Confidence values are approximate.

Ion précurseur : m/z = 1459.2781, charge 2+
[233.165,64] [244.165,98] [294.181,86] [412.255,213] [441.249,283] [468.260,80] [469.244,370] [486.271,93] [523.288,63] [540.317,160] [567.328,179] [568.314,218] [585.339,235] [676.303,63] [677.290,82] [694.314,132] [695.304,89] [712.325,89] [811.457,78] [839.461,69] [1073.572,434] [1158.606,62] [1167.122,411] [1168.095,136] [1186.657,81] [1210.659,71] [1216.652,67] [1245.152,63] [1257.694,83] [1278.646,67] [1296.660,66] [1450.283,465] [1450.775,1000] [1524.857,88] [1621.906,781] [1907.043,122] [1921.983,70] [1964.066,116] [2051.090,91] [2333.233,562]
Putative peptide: QPLFVPANSGPSTPPGLALPHAEVQPAPK
How sure: 99%
Modified residues: none | Chemical formula: C134H209N35O38 | Monoisotopic mass: 2916.5498 Da | Precursor mass error: -2.8 ppm | Intensity explained: 85% | Backbone bonds with an ion: 14 of 28 | Protein's organism: Mus musculus | Precursor neutral mass: 2916.542 Da | Order not shown by the fragments: Q1-F4, P6-N8, P11-T13, P15-L17, P20-H21, A22-V24, P26-A27, P28-K29
Peaks accounted for:
244.165	y2+
412.255	y4+
540.317	y5+
839.461	y8+
1073.572	y10+
1186.657	y11+
1257.694	y12+
1524.857	y15+
1621.906	y16+
811.457	y16++
1907.043	y19+
1964.066	y20+
2051.090	y21+
2333.233	y24+
1167.122	y24++
1216.652	y25++
486.271	b4+
585.339	b5+
1296.660	b13+
523.288	y5-NH3+
1158.606	y24-NH3++
468.260	b4-H2O+
469.244	b4-NH3+
567.328	b5-H2O+
568.314	b5-NH3+
1278.646	b13-H2O+
1245.152	b25-NH3++
1450.283	precursor-H2O++
1450.775	precursor-NH3++

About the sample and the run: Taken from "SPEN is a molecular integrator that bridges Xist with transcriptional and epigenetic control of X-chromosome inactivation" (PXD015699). The sample derives from Mus musculus. The study asks how the Xist-binding protein SPEN mediates gene silencing during X-chromosome loss of activity in mouse embryos and embryonic stem cells. Proteomics after GFP-trap pull-down from nuclear extracts was used to identify protein partners of SPEN's SPOC domain. Sample conditions: material: nuclear extract; extract: GFP-trap immunoprecipitate. Enzyme: trypsin. MS2 spectra: HCD, acquired on Q Exactive HF-X.